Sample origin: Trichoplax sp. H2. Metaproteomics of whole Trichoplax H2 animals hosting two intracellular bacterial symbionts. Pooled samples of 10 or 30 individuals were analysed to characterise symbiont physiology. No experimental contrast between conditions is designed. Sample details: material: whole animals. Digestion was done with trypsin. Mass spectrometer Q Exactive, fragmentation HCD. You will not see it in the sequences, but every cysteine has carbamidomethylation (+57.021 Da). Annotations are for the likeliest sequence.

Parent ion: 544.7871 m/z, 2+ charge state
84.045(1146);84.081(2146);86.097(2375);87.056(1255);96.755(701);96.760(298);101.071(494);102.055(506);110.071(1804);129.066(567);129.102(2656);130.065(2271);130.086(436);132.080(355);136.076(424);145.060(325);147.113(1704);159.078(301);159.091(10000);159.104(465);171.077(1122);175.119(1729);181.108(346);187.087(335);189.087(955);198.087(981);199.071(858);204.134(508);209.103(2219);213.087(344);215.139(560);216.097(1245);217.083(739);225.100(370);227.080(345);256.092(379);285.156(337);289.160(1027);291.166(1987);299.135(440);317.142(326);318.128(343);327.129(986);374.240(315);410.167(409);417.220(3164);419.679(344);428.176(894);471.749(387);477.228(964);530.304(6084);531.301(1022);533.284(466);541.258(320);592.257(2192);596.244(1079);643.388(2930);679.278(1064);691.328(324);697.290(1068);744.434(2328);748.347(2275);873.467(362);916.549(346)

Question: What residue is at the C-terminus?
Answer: Arginine, symbol R.

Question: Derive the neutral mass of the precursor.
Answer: Neutral mass = 2 × (m/z − 1.00728) = 1087.560 Da.

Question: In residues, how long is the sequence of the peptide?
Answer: Length: 10 residues.

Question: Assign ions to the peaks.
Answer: 175.119: y1 | 289.160: y2 | 417.220: y3 | 530.304: y4 | 643.388: y5 | 744.434: y6 | 129.066: b2 | 216.097: b3 | 471.749: y8-H2O++ | 198.087: b3-H2O | 327.129: b4-H2O | 428.176: b5-H2O | 541.258: b6-H2O | 101.071: a2 | 318.128: internal SET | 84.045: immonium E-H2O | 86.097: immonium L/I | 87.056: immonium N | 102.055: immonium E

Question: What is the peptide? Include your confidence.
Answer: {"AGSETIIQNR": "99%"}
Likely interfering peptide: HAADSNTWGVDGESGK [z=3] - 147.113: y1 | 204.134: y2 | 209.103: b2 | 291.166: y3 | 477.228: y5 | 592.257: y6 | 596.244: b6 | 691.328: y7 | 697.290: b7 | 748.347: y8